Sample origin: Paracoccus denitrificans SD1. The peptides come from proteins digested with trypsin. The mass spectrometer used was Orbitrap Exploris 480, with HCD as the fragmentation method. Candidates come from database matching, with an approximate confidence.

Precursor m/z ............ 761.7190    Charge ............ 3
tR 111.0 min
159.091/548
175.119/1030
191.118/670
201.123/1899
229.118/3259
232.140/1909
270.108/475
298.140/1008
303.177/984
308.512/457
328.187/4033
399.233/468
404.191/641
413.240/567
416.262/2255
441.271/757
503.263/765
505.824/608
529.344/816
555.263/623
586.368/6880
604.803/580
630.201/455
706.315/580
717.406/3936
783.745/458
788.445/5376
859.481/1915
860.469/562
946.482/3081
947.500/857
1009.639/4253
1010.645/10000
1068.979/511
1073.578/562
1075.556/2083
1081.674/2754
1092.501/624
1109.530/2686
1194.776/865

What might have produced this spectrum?
FAGQVTGVEGYVESAAMGLLAGR 99%

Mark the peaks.
175.119 → y(1)
232.140 → y(2)
303.177 → y(3)
416.262 → y(4)
529.344 → y(5)
586.368 → y(6)
717.406 → y(7)
788.445 → y(8)
859.481 → y(9)
1075.556 → y(11)
404.191 → b(4)
503.263 → b(5)
1109.530 → b(11)
399.233 → y(4)-NH3
1092.501 → b(11)-NH3
191.118 → a(2)
201.123 → int(VT)
229.118 → int(VE)

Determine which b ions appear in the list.
b4, b5 and b11.

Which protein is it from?
Methylenetetrahydrofolate--tRNA-(uracil-5-)-methyltransferase TrmFO (trmFO, A1B9F0), residues 342 to 364.